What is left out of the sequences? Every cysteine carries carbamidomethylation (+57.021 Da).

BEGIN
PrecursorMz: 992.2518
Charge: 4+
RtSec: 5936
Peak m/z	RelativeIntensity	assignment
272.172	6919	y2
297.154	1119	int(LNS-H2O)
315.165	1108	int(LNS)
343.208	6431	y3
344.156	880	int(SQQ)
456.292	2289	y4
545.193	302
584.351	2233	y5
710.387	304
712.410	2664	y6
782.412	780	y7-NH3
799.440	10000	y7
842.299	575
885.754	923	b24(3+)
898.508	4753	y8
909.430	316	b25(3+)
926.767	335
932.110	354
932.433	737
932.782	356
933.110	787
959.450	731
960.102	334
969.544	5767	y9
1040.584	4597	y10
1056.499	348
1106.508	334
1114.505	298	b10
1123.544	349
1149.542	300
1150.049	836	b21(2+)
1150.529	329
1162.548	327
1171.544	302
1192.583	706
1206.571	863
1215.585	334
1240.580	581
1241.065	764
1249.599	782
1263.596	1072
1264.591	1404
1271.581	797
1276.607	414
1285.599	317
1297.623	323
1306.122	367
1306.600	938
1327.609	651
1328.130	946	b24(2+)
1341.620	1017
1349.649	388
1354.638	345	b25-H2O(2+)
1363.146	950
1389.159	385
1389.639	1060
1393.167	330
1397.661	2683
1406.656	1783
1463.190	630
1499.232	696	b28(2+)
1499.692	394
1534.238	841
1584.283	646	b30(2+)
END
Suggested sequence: KAPGQLECETAIAALNSCLRDLDQASLAAVSQQLAPR - strong
Chemical formula: C166H281N51O57S2
Theoretical neutral mass: 3965.0099 Da
Mass error: -8.0 ppm
Cleavages seen: 13 of 36
Organism: Homo sapiens
Measured neutral mass: 3964.978 Da

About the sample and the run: The sample comes from Homo sapiens. The sample: clinical group: rheumatoid arthritis; material: CD14+ monocytes; method: LC-MS/MS Q Exactive. The peptide ions were fragmented by HCD.